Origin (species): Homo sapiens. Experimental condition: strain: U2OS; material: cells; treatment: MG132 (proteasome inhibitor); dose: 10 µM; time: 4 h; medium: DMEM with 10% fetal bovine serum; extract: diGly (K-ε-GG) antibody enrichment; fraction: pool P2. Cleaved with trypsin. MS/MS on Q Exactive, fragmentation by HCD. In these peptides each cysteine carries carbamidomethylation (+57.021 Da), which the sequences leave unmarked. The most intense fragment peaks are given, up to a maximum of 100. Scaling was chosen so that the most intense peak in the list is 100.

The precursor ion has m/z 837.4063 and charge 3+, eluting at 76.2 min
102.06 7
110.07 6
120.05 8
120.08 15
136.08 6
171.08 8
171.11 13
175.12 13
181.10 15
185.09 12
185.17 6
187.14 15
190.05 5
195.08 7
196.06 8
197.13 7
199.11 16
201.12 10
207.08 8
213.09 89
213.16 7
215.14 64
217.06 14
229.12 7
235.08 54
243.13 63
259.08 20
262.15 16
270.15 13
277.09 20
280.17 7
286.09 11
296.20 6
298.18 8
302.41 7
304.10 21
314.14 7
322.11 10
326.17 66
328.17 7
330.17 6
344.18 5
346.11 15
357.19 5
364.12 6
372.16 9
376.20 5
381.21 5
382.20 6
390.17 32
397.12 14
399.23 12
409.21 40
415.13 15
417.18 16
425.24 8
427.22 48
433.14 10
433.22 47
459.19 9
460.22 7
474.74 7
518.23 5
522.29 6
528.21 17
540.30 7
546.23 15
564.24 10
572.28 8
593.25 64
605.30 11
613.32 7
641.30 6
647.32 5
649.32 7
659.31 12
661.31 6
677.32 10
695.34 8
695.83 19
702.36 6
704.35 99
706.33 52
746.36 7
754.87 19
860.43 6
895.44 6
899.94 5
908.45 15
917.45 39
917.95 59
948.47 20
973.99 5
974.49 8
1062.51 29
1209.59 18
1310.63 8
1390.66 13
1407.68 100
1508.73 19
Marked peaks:
175.12: y1
262.15: y2
376.20: y3
433.22: y4
593.25: y5
706.33: y6
948.47: y7
474.74: y7²⁺
1062.51: y8
1209.59: y9
605.30: y9²⁺
1310.63: y10
1407.68: y11
704.35: y11²⁺
1508.73: y12
754.87: y12²⁺
917.45: y15²⁺
973.99: y16²⁺
243.13: b2
390.17: b3
564.24: b5
677.32: b6
1390.66: y11-NH3
695.34: y11-H2O²⁺
695.83: y11-NH3²⁺
746.36: y12-NH3²⁺
908.45: y15-H2O²⁺
326.17: b3-CH4SO
372.16: b3-H2O
459.19: b4-H2O
546.23: b5-H2O
613.32: b6-CH4SO
659.31: b6-H2O
215.14: a2
649.32: a6
171.11: internal-TP-CO
181.10: internal-TP-H2O
185.09: internal-PD-CO
199.11: internal-TP
201.12: internal-SL
207.08: internal-M[+15.9949]S-CO
213.09: internal-PD
217.06: internal-M[+15.9949]S-H2O
229.12: internal-DL
235.08: internal-M[+15.9949]S
259.08: internal-EM[+15.9949]-H2O
277.09: internal-EM[+15.9949]
280.17: internal-SLP-H2O
298.18: internal-SLP
304.10: internal-M[+15.9949]SS-H2O
322.11: internal-M[+15.9949]SS
330.17: internal-DLT
346.11: internal-EM[+15.9949]S-H2O
357.19: internal-NK[+114.0429]
364.12: internal-EM[+15.9949]S
427.22: internal-PDLT
460.22: internal-PTFN
702.36: internal-PTFNK[+114.0429]
102.06: E immonium
120.08: F immonium
917.95: y15²⁺ 13C
974.49: y16²⁺ 13C
Top hit: LEM[+15.9949]SSLPDLTPTFNK[+114.0429]LCGNSR
Confidence: 99%
Competing matches: none found
Monoisotopic mass: 2509.1941 Da
Precursor mass error: +1.2 ppm
Share of listed intensity explained: 81%
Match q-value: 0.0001
Order not fixed by the main ion series: L1-E2, P7-L9